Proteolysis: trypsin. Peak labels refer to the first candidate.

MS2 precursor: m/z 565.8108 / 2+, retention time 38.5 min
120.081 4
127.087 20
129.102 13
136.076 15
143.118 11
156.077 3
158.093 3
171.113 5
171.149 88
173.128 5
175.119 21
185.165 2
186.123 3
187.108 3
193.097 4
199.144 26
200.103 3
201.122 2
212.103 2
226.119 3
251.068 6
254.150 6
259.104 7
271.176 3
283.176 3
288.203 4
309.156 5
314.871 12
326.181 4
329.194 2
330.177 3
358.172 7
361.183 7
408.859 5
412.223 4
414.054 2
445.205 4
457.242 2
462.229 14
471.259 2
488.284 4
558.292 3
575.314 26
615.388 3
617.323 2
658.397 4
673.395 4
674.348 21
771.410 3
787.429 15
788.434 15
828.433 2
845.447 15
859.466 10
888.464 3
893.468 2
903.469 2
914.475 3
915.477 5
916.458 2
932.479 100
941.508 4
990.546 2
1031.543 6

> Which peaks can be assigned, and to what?
158.093  y(1)-NH3
171.149  a(2)
175.119  y(1)
187.108  int. VS
199.144  b(2)
259.104  int. SGN
358.172  int. VSGN
361.183  y(3)
445.205  y(4)-NH3
457.242  b(5)
462.229  y(4)
558.292  y(5)-NH3
575.314  y(5)
845.447  y(8)
914.475  y(9)-H2O
932.479  y(9)
1031.543  y(10)

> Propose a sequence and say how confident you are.
  VVSGNVLTGER: 99%

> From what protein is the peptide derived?
Na(+)-translocating NADH-quinone reductase subunit A (nqrA, A0A918Q0R4, Echinicola pacifica), residues 306 to 316.